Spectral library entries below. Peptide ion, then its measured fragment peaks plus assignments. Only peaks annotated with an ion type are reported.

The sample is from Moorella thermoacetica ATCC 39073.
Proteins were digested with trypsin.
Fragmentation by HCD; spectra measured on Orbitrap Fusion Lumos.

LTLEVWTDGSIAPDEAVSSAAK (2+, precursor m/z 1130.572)
159.091 86 (Imm-W)
187.144 135 (a2)
197.128 124 (b2-H2O)
215.139 282 (b2)
243.134 242 (int. LE)
310.213 382 (b3-H2O)
342.202 167 (int. LEV)
344.182 280 (int. TLE)
376.219 89 (y4)
413.168 151 (int. APDE)
429.271 97 (a4)
439.254 99 (b4-H2O)
443.250 196 (int. TLEV)
457.267 401 (b4)
463.252 350 (y5)
512.234 108 (int. PDEAV)
538.323 88 (b5-H2O)
556.335 110 (b5)
562.318 116 (y6)
633.358 127 (y7)
762.401 183 (y8)
974.479 1000 (y10)
1045.515 734 (y11)
1158.590 138 (y12)
1245.630 178 (y13)
1302.657 445 (y14)
1399.684 80 (y15-H2O)
1417.679 538 (y15)
1518.725 497 (y16)
1704.820 296 (y17)
Conf.: confident

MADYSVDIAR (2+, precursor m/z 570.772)
136.076 284 (Imm-Y)
175.091 591 (a2)
175.119 543 (y1)
203.085 297 (b2)
318.112 423 (b3)
359.241 637 (y3)
474.267 228 (y4)
573.337 294 (y5)
660.369 918 (y6)
823.433 685 (y7)
938.459 1000 (y8)
1009.497 507 (y9)
Conf.: confident

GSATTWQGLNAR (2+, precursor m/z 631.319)
159.092 112 (Imm-W)
175.120 103 (y1)
198.087 219 (b3-H2O)
246.157 72 (y2)
288.135 52 (int. TW)
299.135 105 (b4-H2O)
317.146 73 (b4)
360.199 125 (y3)
400.182 130 (b5-H2O)
473.287 68 (y4)
530.305 824 (y5)
586.265 57 (b6-H2O)
641.336 161 (y6-NH3)
658.364 794 (y6)
827.414 61 (y7-NH3)
844.443 1000 (y7)
945.491 726 (y8)
1046.539 284 (y9)
Conf.: confident